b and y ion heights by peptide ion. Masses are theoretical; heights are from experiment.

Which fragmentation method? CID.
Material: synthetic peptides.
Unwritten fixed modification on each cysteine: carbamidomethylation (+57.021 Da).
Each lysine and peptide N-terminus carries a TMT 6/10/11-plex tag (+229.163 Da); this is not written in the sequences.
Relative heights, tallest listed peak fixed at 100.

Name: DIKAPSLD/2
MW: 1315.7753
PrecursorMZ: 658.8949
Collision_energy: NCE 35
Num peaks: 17
247.129 3 y2
334.161 1 y3
345.197 22 b1
430.258 23 y6++
431.214 8 y4
443.792 40 b4++
458.281 8 b2
486.800 1 y7++
492.318 10 b5++
502.251 5 y5
535.834 81 b6++
592.376 100 b7++
815.539 10 b3
859.509 13 y6
886.576 17 b4
972.593 21 y7
1070.661 2 b6

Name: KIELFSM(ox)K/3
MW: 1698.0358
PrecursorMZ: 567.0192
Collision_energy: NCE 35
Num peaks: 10
294.218 2 b1++
350.760 3 b2++
376.276 3 y1
415.281 17 b3++
523.311 2 y2
545.357 100 b5++
588.873 14 b6++
610.343 7 y3
757.412 5 y4
870.496 3 y5

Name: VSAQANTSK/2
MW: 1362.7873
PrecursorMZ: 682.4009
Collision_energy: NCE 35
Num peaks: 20
329.239 47 b1
375.221 3 y5++
376.276 22 y1
416.271 22 b2
439.251 2 y6++
463.308 35 y2
474.769 2 y7++
487.308 25 b3
518.285 2 y8++
564.355 20 y3
615.366 65 b4
678.398 6 y4
686.403 3 b5
749.435 49 y5
800.446 18 b6
877.494 35 y6
901.494 14 b7
948.531 27 y7
988.526 16 b8
1035.563 100 y8

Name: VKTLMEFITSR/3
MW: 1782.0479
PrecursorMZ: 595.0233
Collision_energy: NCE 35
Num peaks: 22
175.119 3 y1
329.239 11 b1
343.752 9 b2++
363.199 4 y3
394.276 20 b3++
442.221 3 y7++
450.818 32 b4++
476.283 5 y4
516.338 24 b5++
580.859 100 b6++
623.351 24 y5
654.393 80 b7++
710.936 38 b8++
727.916 32 y10++
752.394 32 y6
761.459 18 b9++
787.544 3 b3
804.975 13 b10++
883.434 22 y7
996.518 5 y8
1031.669 1 b5
1097.566 5 y9